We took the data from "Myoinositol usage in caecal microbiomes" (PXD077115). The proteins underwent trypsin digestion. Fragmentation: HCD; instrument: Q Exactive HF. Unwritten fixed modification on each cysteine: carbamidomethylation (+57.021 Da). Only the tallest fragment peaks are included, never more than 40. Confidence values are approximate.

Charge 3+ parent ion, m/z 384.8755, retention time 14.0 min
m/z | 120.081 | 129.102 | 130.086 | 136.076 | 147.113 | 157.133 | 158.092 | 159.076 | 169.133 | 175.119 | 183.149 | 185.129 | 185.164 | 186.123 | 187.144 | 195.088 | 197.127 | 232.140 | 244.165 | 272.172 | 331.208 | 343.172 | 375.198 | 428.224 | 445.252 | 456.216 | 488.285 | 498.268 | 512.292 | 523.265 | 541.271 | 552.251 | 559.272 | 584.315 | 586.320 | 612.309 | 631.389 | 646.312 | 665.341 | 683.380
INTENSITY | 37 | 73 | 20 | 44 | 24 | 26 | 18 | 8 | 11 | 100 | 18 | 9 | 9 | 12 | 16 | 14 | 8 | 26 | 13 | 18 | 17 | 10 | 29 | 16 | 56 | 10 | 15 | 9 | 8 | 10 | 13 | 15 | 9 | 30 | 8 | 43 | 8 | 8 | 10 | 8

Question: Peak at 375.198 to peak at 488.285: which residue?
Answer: The gap equals 113.087 and corresponds to leucine or isoleucine (L/I), which has a residue mass of 113.084.

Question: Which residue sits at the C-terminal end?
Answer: R = arginine.

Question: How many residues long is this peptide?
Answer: 9 residues in total.

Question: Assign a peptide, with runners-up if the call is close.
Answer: HREELLAER 95%

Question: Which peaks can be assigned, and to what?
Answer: {"158.092": "y1-NH3", "175.119": "y1", "375.198": "y3", "488.285": "y4", "552.251": "b4", "665.341": "b5"}